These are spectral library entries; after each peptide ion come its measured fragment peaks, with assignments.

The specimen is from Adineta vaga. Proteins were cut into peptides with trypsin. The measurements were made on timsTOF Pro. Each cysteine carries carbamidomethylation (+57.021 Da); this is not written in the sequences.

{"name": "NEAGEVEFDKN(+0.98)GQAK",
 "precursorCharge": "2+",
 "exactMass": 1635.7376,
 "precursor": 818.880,
 "productMz": [226.333, 298.103, 315.133, 329.189, 342.133, 355.123, 403.234, 422.165, 439.194, 466.161, 474.208, 498.193, 501.189, 518.245, 518.259, 537.238, 568.781, 571.824, 583.237, 583.256, 600.259, 604.286, 624.302, 624.314, 633.803, 660.234, 661.805, 670.804, 688.324, 697.334, 697.834, 701.300, 710.361, 712.280, 712.820, 716.362, 727.808, 729.273, 737.813, 752.856, 761.375, 761.848, 762.395, 762.413, 765.392, 767.342, 787.363, 801.863, 809.874, 810.355, 810.867, 820.892, 821.441, 860.442, 893.370, 908.445, 908.465, 932.461, 1037.490, 1136.563, 1137.550, 1140.568, 1265.602, 1393.660],
 "y": [19.5, 19.3, 14.6, 14.9, 15.8, 15.7, 68.3, 18.2, 15.3, 25.0, 16.4, 21.7, 59.4, 16.0, 35.9, 15.5, 24.4, 15.1, 42.4, 29.7, 15.5, 14.4, 18.9, 20.2, 17.7, 16.6, 29.1, 20.9, 26.4, 55.2, 100.0, 14.2, 17.1, 27.1, 19.5, 14.9, 17.5, 16.0, 19.3, 14.2, 35.9, 16.8, 15.1, 15.1, 24.6, 31.9, 16.0, 32.2, 47.5, 28.6, 58.8, 21.1, 29.9, 14.8, 20.4, 62.7, 14.0, 14.2, 89.8, 62.1, 19.5, 14.4, 25.1, 14.8],
 "assignment": ["", "b3-NH3", "b3", "", "", "b4-NH3", "y4", "", "", "", "", "", "b5", "", "y5", "", "y10^2", "", "b6-NH3", "", "b6", "", "y11-H2O^2", "", "", "", "y12^2", "", "y13-H2O^2", "y13^2", "", "b13-H2O^2", "", "b7-NH3", "", "", "", "", "", "y14-H2O^2", "y7", "y14^2", "", "", "", "", "", "", "prec-H2O^2", "prec-NH3^2", "", "", "", "", "", "y8", "", "", "y9", "y10", "", "", "y11", "y13"]}
Confidence: confident

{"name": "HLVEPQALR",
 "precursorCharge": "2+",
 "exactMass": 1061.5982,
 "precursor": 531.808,
 "productMz": [207.161, 223.157, 226.107, 251.152, 255.106, 269.162, 293.178, 298.150, 313.190, 332.208, 333.214, 342.215, 350.221, 371.122, 376.187, 378.199, 388.156, 427.682, 449.740, 451.272, 458.199, 475.203, 479.264, 487.294, 493.247, 500.179, 517.208, 522.789, 522.810, 523.333, 524.256, 524.328, 525.070, 527.276, 533.754, 567.324, 578.290, 584.351, 585.372, 586.295, 596.284, 629.304, 630.280, 638.352, 641.236, 665.294, 672.305, 674.323, 713.394, 714.387, 717.302, 723.355, 785.370, 807.345, 812.344, 812.362, 812.416, 812.464, 813.493, 822.448, 836.351, 854.330, 925.443, 925.543],
 "y": [3.1, 17.5, 2.9, 17.6, 2.8, 2.8, 5.1, 3.2, 3.8, 4.8, 5.6, 4.8, 8.7, 3.1, 4.8, 4.0, 2.7, 7.5, 2.9, 3.8, 3.8, 2.7, 16.8, 3.6, 3.1, 3.7, 3.9, 3.2, 2.6, 3.2, 3.1, 2.8, 4.2, 3.8, 5.7, 12.5, 4.0, 60.5, 2.7, 2.9, 4.0, 4.7, 4.3, 5.0, 2.9, 4.0, 2.8, 4.0, 36.0, 7.0, 8.7, 7.7, 4.3, 2.6, 3.9, 9.6, 2.6, 100.0, 3.0, 2.9, 2.8, 3.3, 5.8, 53.3],
 "assignment": ["", "a2", "", "b2", "", "", "", "", "internal-QAL", "b3-H2O", "", "y3-NH3", "b3", "", "", "", "", "", "", "", "", "", "b4", "y4", "", "", "", "", "prec-H2O^2", "", "", "", "", "", "", "y5-NH3", "", "y5", "", "", "", "", "", "", "", "", "", "", "y6", "", "", "", "", "", "", "", "", "y7", "", "", "", "", "", "y8"]}
Confidence: confident

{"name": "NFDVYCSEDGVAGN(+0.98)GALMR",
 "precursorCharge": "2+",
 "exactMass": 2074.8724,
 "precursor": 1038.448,
 "productMz": [234.124, 245.094, 262.111, 262.121, 263.100, 307.163, 322.186, 377.146, 419.240, 420.250, 423.175, 448.217, 459.187, 476.216, 547.299, 548.309, 576.213, 611.284, 622.249, 632.264, 639.279, 653.339, 655.202, 656.300, 662.328, 719.350, 755.278, 776.290, 782.285, 790.386, 793.387, 799.303, 800.321, 801.312, 821.382, 839.401, 840.396, 850.379, 886.340, 889.451, 946.475, 948.472, 979.379, 981.382, 981.927, 997.359, 998.344, 1015.384, 1029.440, 1029.469, 1030.405, 1030.441, 1040.503, 1040.972, 1061.508, 1169.589, 1190.547, 1237.553, 1238.564, 1277.574, 1286.493, 1358.538, 1437.617, 1438.609],
 "y": [3.9, 4.5, 4.3, 12.9, 4.8, 5.3, 4.9, 32.2, 6.7, 4.2, 5.8, 11.3, 4.7, 53.5, 21.1, 6.3, 5.8, 4.1, 7.0, 4.0, 22.0, 5.7, 6.1, 5.1, 36.9, 57.9, 4.0, 4.4, 5.6, 100.0, 6.2, 13.7, 4.9, 6.9, 6.6, 6.6, 8.2, 6.7, 5.3, 7.2, 38.6, 6.0, 3.9, 4.0, 4.1, 5.0, 4.3, 9.1, 10.4, 5.1, 6.0, 14.9, 6.1, 76.4, 22.8, 10.8, 7.9, 8.8, 9.2, 14.7, 12.3, 6.8, 6.9, 10.7],
 "assignment": ["a2", "b2-NH3", "", "b2", "", "", "", "b3", "y3", "", "", "a4", "b4-NH3", "b4", "y5", "", "", "a5", "b5-NH3", "", "b5", "", "", "", "y6", "y7", "", "", "b6-NH3", "y8", "", "b6", "", "", "", "", "", "y16^2", "b7", "y9", "y10", "", "", "", "", "b8-H2O", "b8-NH3", "b8", "prec-H2O^2", "", "", "", "", "", "y11", "", "y12", "", "", "y13", "b11", "", "y14", "y14 isotope"]}
Confidence: confident

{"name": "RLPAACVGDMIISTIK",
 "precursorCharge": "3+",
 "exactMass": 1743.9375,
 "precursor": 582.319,
 "productMz": [262.135, 263.071, 289.675, 330.212, 331.127, 357.159, 363.718, 388.647, 417.180, 438.284, 439.300, 448.276, 470.734, 476.266, 481.324, 486.303, 494.181, 497.708, 499.301, 509.319, 509.342, 514.318, 527.331, 530.272, 533.742, 560.361, 560.789, 561.364, 578.342, 585.274, 600.135, 616.381, 625.754, 641.357, 651.297, 652.837, 669.354, 671.322, 674.446, 675.874, 688.345, 705.281, 707.348, 713.282, 720.365, 728.474, 745.420, 760.911, 768.421, 776.389, 794.858, 804.331, 805.489, 826.453, 920.506, 925.520, 927.520, 940.468, 941.458, 977.541, 997.490, 1018.480, 1071.511, 1074.505],
 "y": [8.9, 7.8, 8.6, 11.2, 10.8, 12.1, 9.3, 7.9, 13.5, 27.7, 8.0, 33.3, 11.3, 7.9, 44.0, 8.5, 9.0, 11.7, 9.9, 71.1, 8.2, 8.2, 7.8, 8.8, 9.1, 14.6, 8.3, 63.7, 59.3, 9.8, 8.5, 7.9, 7.7, 18.7, 9.2, 7.6, 100.0, 9.1, 42.0, 7.7, 8.8, 8.3, 10.0, 9.6, 9.6, 13.5, 10.7, 7.7, 11.0, 9.7, 7.9, 9.9, 19.0, 9.5, 11.9, 7.9, 7.7, 33.9, 9.0, 57.7, 10.3, 10.6, 15.1, 9.2],
 "assignment": ["", "", "", "", "", "", "", "", "internal-GDMI", "b4", "", "y4", "b9^2", "", "a5", "", "", "", "", "b5", "", "", "", "", "", "", "", "y5", "", "", "", "", "", "a6", "", "", "b6", "", "y6", "", "", "", "", "", "", "", "", "", "b7", "", "", "", "y7", "", "y8", "", "", "b9", "", "y9", "", "", "b10", ""]}
Confidence: confident